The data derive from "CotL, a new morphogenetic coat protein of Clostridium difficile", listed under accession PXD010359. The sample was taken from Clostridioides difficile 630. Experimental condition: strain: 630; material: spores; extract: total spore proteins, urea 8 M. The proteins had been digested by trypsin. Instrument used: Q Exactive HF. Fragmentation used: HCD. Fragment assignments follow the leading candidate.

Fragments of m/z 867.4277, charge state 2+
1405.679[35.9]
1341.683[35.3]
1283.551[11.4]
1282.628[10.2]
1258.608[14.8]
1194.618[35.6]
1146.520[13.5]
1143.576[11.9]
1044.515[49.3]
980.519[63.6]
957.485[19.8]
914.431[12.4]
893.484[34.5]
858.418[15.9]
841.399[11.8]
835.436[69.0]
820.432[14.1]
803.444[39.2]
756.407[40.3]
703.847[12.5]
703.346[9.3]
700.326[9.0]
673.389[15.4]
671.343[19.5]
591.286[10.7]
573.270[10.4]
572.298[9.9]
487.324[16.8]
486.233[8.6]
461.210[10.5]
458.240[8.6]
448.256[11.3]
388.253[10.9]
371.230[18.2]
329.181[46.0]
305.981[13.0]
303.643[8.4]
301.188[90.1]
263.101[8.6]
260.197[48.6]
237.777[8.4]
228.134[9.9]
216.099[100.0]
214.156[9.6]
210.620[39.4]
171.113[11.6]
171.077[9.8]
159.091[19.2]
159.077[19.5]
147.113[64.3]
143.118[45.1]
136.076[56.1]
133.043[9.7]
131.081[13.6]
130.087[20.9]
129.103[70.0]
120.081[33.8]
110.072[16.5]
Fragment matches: 216.10 (b3), 301.19 (a4), 129.10 (y1-18), 835.44 (precursor-64^2+), 147.11 (y1), 980.52 (y9-64), 1044.52 (y9), 260.20 (y2), 329.18 (b4), 143.12 (internal GI-28), 1405.68 (y12), 1194.62 (y11-64), 1341.68 (y12-64), 893.48 (y8-64), 120.08 (Imm-F), 130.09 (y1-17), 957.49 (y8), 671.34 (y12-64^2+), 159.08 (b2), 371.23 (y3-17), 487.32 (y4), 110.07 (Imm-H), 858.42 (precursor-18^2+), 673.39 (y6), 1258.61 (y11), 820.43 (y7), 131.08 (a2), 703.85 (y12^2+ iso1), 914.43 (b9), 1143.58 (y10), 171.11 (internal GI), 388.25 (y3), 591.29 (b6), 573.27 (b6-18), 572.30 (y10^2+), 228.13 (internal VQ), 703.35 (y12^2+), 458.24 (b5-18), 263.10 (internal FD)
Matches: {"SAGIFDVSHM(ox)GEVQIK": "99%"}
PTMs: oxidation on M10 | Elemental formula: C75H120N20O25S | Precursor mass error: -2.6 ppm | Share of listed intensity explained: 77% | Backbone bonds with an ion: 13 of 15 | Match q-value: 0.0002 | Organism: Clostridioides difficile | Precursor neutral mass: 1732.841 Da